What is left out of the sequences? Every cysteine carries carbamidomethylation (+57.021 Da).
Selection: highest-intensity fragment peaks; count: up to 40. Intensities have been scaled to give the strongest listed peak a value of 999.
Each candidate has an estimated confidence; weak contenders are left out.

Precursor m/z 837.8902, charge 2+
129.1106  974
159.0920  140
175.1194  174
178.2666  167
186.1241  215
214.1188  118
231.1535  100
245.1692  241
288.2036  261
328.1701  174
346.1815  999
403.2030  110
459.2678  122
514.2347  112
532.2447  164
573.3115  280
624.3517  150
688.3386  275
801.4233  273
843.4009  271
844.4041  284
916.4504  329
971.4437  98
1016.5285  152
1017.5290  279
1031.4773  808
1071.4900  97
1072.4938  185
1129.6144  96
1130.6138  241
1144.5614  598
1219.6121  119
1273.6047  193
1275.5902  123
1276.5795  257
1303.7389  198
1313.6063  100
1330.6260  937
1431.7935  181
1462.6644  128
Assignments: 175.1194 y1+ +R, 624.3517 y6+, 1071.4900 y10+, 1275.5902 y12+ +GF, 214.1188 b2+ +NV, 186.1241 a2+, 159.0920 imm(W)
Peptide call: NVWGFTACDGPPPTR
Reliability: strong
Lower-ranked matches: -
Modified residues: only the fixed ones; Monoisotopic mass: 1673.7620 Da; Precursor mass error: +2.3 ppm; Intensity explained: 9%; Backbone bonds with an ion: 5 of 14

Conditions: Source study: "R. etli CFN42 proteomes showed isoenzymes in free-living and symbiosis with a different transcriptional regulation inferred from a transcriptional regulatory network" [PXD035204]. Sample origin: Rhizobium etli CFN 42. The sample: strain: CFN42; material: free-living cells; setting: free-living culture; time: 6 h growth; medium: minimal medium with ammonium chloride and succinate. Proteins were cut into peptides with trypsin. How were the spectra acquired? On LTQ, using HCD.